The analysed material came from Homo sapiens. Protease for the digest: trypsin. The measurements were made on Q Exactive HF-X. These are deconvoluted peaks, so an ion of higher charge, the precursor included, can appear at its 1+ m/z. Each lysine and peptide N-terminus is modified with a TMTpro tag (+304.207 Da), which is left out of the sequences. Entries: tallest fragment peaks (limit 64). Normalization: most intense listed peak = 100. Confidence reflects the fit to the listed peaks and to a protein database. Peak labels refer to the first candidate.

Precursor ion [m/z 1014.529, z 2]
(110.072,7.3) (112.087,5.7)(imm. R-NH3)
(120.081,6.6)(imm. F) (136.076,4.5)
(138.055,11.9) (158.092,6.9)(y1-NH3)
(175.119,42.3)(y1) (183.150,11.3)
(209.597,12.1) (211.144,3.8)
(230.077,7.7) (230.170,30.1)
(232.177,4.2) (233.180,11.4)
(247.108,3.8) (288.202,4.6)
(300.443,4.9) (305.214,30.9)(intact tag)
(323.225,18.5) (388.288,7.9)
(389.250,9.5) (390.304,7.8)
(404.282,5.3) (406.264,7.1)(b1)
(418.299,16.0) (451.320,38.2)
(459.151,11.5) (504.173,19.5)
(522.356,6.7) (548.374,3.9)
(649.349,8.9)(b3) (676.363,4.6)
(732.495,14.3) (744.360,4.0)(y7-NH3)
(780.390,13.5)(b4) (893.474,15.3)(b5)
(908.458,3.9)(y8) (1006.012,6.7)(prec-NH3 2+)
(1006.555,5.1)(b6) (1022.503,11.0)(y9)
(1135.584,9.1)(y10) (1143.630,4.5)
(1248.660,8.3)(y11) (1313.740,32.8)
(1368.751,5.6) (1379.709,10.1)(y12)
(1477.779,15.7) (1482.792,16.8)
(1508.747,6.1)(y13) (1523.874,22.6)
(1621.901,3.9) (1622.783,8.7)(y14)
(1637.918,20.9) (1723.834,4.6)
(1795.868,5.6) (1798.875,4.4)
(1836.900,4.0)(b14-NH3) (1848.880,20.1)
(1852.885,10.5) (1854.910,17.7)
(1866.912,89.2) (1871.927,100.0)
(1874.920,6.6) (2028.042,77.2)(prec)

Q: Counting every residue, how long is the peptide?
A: It contains 15 residues.

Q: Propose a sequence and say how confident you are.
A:
- TNEMLLNFNNLSSAR: 99%

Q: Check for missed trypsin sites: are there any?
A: None present.